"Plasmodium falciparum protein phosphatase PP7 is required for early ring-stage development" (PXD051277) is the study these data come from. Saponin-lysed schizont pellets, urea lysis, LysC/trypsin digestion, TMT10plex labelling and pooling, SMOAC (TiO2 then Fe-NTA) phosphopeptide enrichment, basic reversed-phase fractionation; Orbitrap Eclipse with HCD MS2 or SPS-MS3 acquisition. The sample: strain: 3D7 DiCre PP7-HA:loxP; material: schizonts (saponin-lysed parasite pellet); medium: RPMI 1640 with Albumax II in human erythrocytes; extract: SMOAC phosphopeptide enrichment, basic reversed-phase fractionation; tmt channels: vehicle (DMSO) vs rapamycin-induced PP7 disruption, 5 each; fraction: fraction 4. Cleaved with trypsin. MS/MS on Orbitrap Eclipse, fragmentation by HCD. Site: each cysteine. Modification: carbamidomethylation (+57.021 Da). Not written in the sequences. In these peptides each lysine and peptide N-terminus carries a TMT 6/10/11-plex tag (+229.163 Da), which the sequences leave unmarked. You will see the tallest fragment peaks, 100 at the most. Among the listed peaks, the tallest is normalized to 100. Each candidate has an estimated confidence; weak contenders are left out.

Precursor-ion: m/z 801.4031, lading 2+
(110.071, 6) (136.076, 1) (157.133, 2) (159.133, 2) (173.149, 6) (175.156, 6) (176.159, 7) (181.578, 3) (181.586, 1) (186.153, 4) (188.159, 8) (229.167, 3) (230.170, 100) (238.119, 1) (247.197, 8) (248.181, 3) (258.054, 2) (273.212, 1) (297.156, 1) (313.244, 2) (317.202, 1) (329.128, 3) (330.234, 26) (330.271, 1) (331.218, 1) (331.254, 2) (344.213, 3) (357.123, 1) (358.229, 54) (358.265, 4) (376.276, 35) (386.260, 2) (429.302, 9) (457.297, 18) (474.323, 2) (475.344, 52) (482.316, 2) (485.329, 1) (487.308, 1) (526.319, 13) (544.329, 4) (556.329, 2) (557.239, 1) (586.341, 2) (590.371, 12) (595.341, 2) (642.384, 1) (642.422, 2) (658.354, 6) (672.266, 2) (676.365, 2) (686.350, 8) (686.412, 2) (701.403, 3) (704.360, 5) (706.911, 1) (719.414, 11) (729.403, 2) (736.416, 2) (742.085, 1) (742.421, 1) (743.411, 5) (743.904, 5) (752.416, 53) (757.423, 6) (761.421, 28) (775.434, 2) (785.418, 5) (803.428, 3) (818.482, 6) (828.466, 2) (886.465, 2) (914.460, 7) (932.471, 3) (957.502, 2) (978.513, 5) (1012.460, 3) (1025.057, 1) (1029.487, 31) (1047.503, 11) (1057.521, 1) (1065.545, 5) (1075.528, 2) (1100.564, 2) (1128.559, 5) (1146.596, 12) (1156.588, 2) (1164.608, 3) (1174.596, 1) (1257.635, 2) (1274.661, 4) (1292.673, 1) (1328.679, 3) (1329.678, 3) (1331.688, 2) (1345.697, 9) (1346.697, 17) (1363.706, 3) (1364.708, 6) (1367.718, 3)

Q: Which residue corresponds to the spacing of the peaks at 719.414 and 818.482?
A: A gap of 99.068 fits valine (V), residue mass 99.068.

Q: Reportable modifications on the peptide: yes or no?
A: Yes. Modification entry: phosphorylation on S3.

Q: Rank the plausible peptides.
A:
1. QVS(ph)CVEDVK	99%

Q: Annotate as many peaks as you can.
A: 376.28 y1+, 475.34 y2+, 590.37 y3+, 719.41 y4+, 818.48 y5+, 978.51 y6+, 358.23 b1+, 457.30 b2+, 358.27 y1-H2O+, 701.40 y4-H2O+, 1146.60 y8-H3PO4+, 526.32 b3-H3PO4+, 686.35 b4-H3PO4+, 785.42 b5-H3PO4+, 914.46 b6-H3PO4+, 1029.49 b7-H3PO4+, 1128.56 b8-H3PO4+, 330.23 a1+, 429.30 a2+, 752.42 parent-H3PO4++, 230.17 whole tag

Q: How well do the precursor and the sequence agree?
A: theoretical_mz=801.4042; error=-1.3 ppm.

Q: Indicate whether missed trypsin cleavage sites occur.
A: No missed cleavages.

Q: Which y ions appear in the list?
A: y1, y2, y3, y4, y5 and y6.

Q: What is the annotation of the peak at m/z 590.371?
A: The signal at m/z 590.371 corresponds to y3+, namely the last 3 residues (DVK), charge 1+.